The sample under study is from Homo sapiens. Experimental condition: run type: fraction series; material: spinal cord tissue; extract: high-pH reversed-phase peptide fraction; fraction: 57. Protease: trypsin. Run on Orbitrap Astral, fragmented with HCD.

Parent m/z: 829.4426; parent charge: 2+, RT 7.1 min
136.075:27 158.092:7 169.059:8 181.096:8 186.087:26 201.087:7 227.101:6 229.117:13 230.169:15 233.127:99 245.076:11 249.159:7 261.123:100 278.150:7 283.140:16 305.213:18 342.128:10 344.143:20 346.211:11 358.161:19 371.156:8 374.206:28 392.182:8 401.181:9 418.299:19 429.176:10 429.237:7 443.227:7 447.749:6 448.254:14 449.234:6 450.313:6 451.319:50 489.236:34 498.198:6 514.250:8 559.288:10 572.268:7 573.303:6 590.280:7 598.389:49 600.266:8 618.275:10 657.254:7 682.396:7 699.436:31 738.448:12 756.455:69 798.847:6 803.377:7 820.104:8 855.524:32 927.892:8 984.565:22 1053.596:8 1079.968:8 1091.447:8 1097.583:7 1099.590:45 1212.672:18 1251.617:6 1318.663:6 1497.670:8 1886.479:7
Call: GQPYIDEVGTFK[TMTpro]
Chance of being right: 0.99
Other candidates: none in contention
Modified residues: a TMTpro tag on K12
Chemical formula: C70[13C]7H117N15[15N]2O23
Calculated mass: 1656.8684 Da
Intensity explained: 52%
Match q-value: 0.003
Source protein: Myelin protein P0 (MPZ, P25189)
Species: Homo sapiens
Measured neutral mass: 1656.871 Da
Peaks accounted for: 756.455: y4, 451.319: y1, 598.389: y2, 1099.590: y7, 489.236: internal PYID, 855.524: y5, 699.436: y3, 374.206: internal PYI, 136.075: Y immonium, 186.087: b2, 984.565: y6, 344.143: internal DEV, 358.161: internal IDE, 1212.672: y8, 305.213: cleaved tag, 283.140: b3, 738.448: y4-18, 429.176: b4-17, 559.288: b5, 618.275: internal PYIDE, 392.182: internal YID, 169.059: b2-17, 158.092: a2